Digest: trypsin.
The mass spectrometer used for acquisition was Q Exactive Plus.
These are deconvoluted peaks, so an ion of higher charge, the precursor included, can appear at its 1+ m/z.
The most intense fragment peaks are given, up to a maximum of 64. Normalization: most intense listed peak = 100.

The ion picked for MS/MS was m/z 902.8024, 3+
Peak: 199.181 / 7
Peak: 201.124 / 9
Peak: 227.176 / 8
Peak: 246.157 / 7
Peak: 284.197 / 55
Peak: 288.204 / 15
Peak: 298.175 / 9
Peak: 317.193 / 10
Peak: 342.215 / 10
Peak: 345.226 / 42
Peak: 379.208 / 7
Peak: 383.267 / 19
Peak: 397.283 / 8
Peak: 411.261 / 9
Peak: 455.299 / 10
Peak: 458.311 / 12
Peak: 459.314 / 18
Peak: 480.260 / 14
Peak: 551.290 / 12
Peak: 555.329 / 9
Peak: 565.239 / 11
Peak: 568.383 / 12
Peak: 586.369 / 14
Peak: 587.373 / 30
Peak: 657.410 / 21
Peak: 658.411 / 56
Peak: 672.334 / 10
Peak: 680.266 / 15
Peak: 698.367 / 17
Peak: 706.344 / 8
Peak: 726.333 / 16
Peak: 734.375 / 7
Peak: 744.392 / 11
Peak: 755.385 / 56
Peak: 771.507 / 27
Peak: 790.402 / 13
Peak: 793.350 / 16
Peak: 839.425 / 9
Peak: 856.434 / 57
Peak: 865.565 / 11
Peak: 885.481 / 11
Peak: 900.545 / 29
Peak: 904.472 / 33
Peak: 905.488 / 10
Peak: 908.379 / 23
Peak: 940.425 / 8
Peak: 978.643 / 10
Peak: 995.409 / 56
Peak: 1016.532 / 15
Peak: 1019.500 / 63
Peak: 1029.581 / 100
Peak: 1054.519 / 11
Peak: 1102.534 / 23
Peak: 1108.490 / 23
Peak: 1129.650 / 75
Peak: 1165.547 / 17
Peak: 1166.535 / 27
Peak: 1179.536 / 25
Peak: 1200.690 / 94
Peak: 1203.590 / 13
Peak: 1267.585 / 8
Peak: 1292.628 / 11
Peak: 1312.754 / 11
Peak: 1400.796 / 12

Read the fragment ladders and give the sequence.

The precursor m/z of 902.8024 at charge 3+ translates to a neutral mass of 2705.385 Da.

y-ion series, C-terminus onward, starting at 19.018 (water plus a proton):
y2 246.157: +227.139 = maybe A + R, or L/I + N, or Q + V; order not shown
y3 317.193: +71.036 = A
y4 480.260: +163.067 = Y
y5 551.290: +71.030 = A
y6 698.367: +147.077 = F
y7 755.385: +57.018 = G
y8 856.434: +101.049 = T
y9 1019.500: +163.066 = Y
y10 1166.535: +147.035 = M(+15.99)
y11 1267.585: +101.050 = T
The last y ion falls 1438.81 short of MH+, which corresponds to a gap, left open

The b ions, taken from the N-terminus, build up from a proton (1.007):
b2 227.176: +226.169 = a mass that would fit L/I + L/I
b3 284.197: +57.021 = G
b4 397.283: +113.086 = L/I
b5 568.383: +171.100 = K(+43.01)
b 865.565: +297.182 = a gap, left open
b 978.643: +113.078 = L/I

Joining the ladders at b 978.643 and y 1267.585: 461.17 = a gap, left open

What the steps support is {226.169}GLK(+43.01){297.182}L{461.17}TM(+15.99)YTGFAYA{227.139}; they leave the rest open. Leu and Ile weigh the same, so both are written L.

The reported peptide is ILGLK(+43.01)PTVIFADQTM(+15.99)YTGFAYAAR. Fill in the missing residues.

The gap of 226.169 is IL, calculated 226.168.
The gap of 297.182 is PTV, calculated 297.169.
The gap of 461.17 is FADQ, calculated 461.191.
The gap of 227.139 is AR, calculated 227.138.
Calculated mass 2705.389 Da; observed 2705.385 Da.

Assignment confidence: 0.90
Assigned peaks:
* 199.181 = a2
* 227.176 = b2
* 246.157 = y2
* 284.197 = b3
* 298.175 = int PTV
* 317.193 = y3
* 342.215 = int GLK(+43.01)
* 397.283 = b4
* 411.261 = int PTVI
* 455.299 = int LGLK(+43.01)
* 480.260 = y4
* 551.290 = y5
* 568.383 = b5
* 698.367 = y6
* 755.385 = y7
* 856.434 = y8
* 865.565 = b8
* 978.643 = b9
* 1019.500 = y9
* 1102.534 = y10-CH4SO
* 1166.535 = y10
* 1203.590 = y21-NH3^2
* 1267.585 = y11